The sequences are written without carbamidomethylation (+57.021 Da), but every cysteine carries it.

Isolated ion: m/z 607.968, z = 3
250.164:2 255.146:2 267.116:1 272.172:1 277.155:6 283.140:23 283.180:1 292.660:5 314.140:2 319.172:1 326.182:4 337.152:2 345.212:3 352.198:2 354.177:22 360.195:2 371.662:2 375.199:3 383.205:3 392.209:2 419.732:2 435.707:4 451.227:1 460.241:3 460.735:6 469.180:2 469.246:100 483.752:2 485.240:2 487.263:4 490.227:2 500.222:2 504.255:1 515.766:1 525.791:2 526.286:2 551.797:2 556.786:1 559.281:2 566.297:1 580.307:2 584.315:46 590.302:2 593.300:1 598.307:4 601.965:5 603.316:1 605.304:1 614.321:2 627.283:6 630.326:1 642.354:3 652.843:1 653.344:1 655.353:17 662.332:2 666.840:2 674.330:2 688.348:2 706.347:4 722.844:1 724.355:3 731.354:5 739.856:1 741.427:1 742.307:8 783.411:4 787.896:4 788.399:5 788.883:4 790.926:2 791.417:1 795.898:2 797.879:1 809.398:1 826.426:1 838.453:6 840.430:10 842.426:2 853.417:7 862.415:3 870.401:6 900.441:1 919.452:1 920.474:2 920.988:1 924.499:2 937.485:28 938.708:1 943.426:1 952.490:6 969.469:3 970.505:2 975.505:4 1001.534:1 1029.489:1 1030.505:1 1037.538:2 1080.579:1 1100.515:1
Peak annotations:
- 314.140: y5(2+)
- 371.662: y6(2+)
- 375.199: y3
- 435.707: y7(2+)
- 485.240: y8(2+)
- 490.227: y4
- 504.255: b4
- 598.307: b10(2+)
- 601.965: parent-18(3+)
- 605.304: b5
- 627.283: y5
- 666.840: b11(2+)
- 688.348: b6-18
- 706.347: b6
- 724.355: b12(2+)
- 742.307: y6
- 788.883: b13(2+)
- 797.879: y13(2+)
- 853.417: b7
- 870.401: y7
- 952.490: b8
- 969.469: y8
- 1080.579: b9
Likeliest peptide: ARFETTFVKDHDEAR (high)
Molecular formula: C79H120N24O26
Matched intensity: 17%
Bond coverage: 11 of 14
Protein match: STAS/SEC14 domain-containing protein (MXAN_7297, Q1CW13)
Organism: Myxococcus xanthus

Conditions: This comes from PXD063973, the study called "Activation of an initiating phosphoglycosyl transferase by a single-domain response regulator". Organism: Myxococcus xanthus DK 1622. Conditions of this sample: strain: DK1622 background; material: cells. Cleaved with trypsin. Instrument and fragmentation method: Orbitrap Exploris 480, HCD.